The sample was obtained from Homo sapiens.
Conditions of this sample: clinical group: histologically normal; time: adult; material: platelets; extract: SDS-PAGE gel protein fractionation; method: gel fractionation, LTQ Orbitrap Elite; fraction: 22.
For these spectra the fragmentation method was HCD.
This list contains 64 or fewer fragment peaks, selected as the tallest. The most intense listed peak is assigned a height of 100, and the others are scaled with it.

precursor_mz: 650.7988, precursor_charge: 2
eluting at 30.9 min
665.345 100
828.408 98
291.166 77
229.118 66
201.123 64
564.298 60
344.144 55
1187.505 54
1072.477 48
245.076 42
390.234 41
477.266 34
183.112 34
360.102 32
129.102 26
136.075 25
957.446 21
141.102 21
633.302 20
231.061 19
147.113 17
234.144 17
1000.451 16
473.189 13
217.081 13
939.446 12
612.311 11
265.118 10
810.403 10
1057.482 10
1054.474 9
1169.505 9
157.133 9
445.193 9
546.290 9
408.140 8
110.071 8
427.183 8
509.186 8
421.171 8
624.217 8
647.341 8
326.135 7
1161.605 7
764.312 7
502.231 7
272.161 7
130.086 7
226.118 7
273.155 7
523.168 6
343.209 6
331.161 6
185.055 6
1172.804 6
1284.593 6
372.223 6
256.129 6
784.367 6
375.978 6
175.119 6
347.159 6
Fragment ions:
129.102,y1-18
130.086,y1-17
136.075,Y immonium
147.113,y1
201.123,a2
217.081,int DE-28
229.118,b2
231.061,int DD
234.144,y2
245.076,int DE
265.118,int YT
273.155,y3-18
291.166,y3
326.135,b3-18
331.161,int SSVG
344.144,b3
360.102,int DDE
372.223,y4-18
390.234,y4
408.140,int DEY
445.193,a4
473.189,b4
477.266,y5
509.186,int DEYT
523.168,int DDEY
546.290,y6-18
564.298,y6
647.341,y7-18
665.345,y7
810.403,y8-18
828.408,y8
939.446,y9-18
957.446,y9
1054.474,y10-18
1072.477,y10
1187.505,y11
Ranked matches: {"LDDEYTSSVGSK": "99%"}
PTMs: none
Calculated monoisotopic mass: 1299.5830 Da
Precursor error: +0.0 ppm
Bonds covered: 11 of 11
Protein: Tyrosine-protein kinase BTK (BTK, Q06187)
Protein positions: 547-558
Observed mass: 1299.583 Da